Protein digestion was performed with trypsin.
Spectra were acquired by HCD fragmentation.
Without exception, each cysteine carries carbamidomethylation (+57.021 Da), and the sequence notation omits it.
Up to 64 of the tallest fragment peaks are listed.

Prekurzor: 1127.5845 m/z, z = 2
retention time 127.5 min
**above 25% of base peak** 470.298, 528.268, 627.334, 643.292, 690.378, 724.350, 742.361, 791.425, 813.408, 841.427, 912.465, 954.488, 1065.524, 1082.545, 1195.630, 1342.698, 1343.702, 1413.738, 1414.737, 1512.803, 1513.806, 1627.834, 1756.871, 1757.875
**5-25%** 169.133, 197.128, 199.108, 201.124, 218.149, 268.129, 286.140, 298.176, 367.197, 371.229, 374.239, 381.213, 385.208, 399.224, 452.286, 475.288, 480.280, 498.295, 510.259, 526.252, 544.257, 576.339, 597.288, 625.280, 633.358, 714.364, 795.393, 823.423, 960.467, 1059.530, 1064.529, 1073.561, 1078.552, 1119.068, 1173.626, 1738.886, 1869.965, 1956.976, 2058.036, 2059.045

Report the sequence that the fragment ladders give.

Since the precursor at m/z 1127.5845 has charge 2+, its neutral mass is 2253.154 Da.

y ladder, read from the C-terminal end, beginning with water plus a proton (19.018):
y2 218.149: +199.131 = maybe A + K; order not shown
y 374.239: +156.090 = maybe R, or G + V; order not shown
y 475.288: +101.049 = T
y 576.339: +101.051 = T
y 633.358: +57.019 = G
y 690.378: +57.020 = G
y 791.425: +101.047 = T
y 954.488: +163.063 = Y
y 1082.545: +128.057 = Q
y 1195.630: +113.085 = L/I
y 1342.698: +147.068 = F
y 1413.738: +71.040 = A
y 1512.803: +99.065 = V
y 1627.834: +115.031 = D
y 1756.871: +129.037 = E
y 1869.965: +113.094 = L/I
y 2058.036: +188.071 = maybe G + M, or S + T; order not shown
Step from the final y ion to the whole peptide (MH+): 196.13 = maybe P + V; order not shown

b series, read from the N-terminus, beginning at a proton (1.007):
b2 197.128: +196.121 = maybe P + V; order not shown
b3 298.176: +101.048 = T
b4 385.208: +87.032 = S
b5 498.295: +113.087 = L/I
b6 627.334: +129.039 = E
b7 742.361: +115.027 = D
b8 841.427: +99.066 = V
b9 912.465: +71.038 = A
b10 1059.530: +147.065 = F

That gives <gap 196.121>TSLEDVAFLQYTGGTT<gap 156.090><gap 199.131>; these steps do not settle the rest. L is written for L/I.

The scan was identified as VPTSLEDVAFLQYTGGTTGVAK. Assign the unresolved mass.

VP weighs 196.121, for the gap of 196.121.
GV weighs 156.090, for the gap of 156.090.
AK weighs 199.132, for the gap of 199.131.
The whole peptide comes to 2253.153 Da, against 2253.154 measured.

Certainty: very high, 99%
Explained peaks: {"a2": 169.133, "b2": 197.128, "int. PT": 199.108, "y2-NH3": 201.124, "y2": 218.149, "int. PTS-H2O": 268.129, "int. PTS": 286.140, "b3": 298.176, "b4-H2O": 367.197, "y4": 374.239, "b4": 385.208, "int. PTSL": 399.224, "a5": 470.298, "y5": 475.288, "b5-H2O": 480.280, "b5": 498.295, "int. PTSLE": 528.268, "y6": 576.339, "b6": 627.334, "y7": 633.358, "int. PTSLED": 643.292, "y8": 690.378, "a7": 714.364, "b7-H2O": 724.350, "b7": 742.361, "y9": 791.425, "b8-H2O": 823.423, "b8": 841.427, "b9": 912.465, "y10": 954.488, "b10": 1059.530, "y11-H2O": 1064.529, "y11-NH3": 1065.524, "y11": 1082.545, "precursor-NH3 2+": 1119.068, "y12": 1195.630, "y13": 1342.698, "y13 iso1": 1343.702, "y14": 1413.738, "y14 iso1": 1414.737, "y15": 1512.803, "y15 iso1": 1513.806, "y16": 1627.834, "y17": 1756.871, "y17 iso1": 1757.875, "y18": 1869.965, "y19": 1956.976, "y20": 2058.036, "y20 iso1": 2059.045}